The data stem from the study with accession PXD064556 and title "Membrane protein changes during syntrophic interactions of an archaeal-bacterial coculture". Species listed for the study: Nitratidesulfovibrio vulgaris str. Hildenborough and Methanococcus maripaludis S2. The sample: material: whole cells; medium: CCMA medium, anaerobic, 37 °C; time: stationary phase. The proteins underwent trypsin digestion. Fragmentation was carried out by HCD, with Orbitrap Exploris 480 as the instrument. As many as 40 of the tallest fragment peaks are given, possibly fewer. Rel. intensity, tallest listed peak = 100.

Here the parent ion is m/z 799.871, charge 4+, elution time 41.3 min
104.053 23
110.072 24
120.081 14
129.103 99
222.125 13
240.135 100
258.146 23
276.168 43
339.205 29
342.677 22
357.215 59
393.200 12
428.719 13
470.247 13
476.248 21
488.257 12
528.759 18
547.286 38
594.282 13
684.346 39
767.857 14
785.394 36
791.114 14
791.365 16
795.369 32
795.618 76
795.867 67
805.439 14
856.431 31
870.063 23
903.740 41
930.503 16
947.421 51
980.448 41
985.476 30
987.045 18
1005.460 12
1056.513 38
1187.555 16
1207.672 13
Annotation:
276.168: y2
476.248: y4
547.286: y5
684.346: y6
342.677: y6++
785.394: y7
393.200: y7++
856.431: y8
428.719: y8++
985.476: y9
1056.513: y10
528.759: y10++
1187.555: y11
594.282: y11++
870.063: y23+++
903.740: y24+++
947.421: y25+++
980.448: y26+++
258.146: b2
357.215: b3
488.257: b4
1005.460: b17++
240.135: b2-H2O
339.205: b3-H2O
470.247: b4-H2O
795.369: p-H2O++++
795.618: p-NH3++++
104.053: M immonium
110.072: H immonium
795.867: p-NH3++++ isotope
Best hit: EKVMTTMETARENMEDLMAEATHAAETR
How sure: 90%
Calculated monoisotopic mass: 3195.4305 Da; Explained intensity: 81%; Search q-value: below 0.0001; Source protein: Uncharacterized protein (DVU_3330, Q725U5); Location: 48-75; Taxon: Nitratidesulfovibrio vulgaris; Neutral mass: 3195.455 Da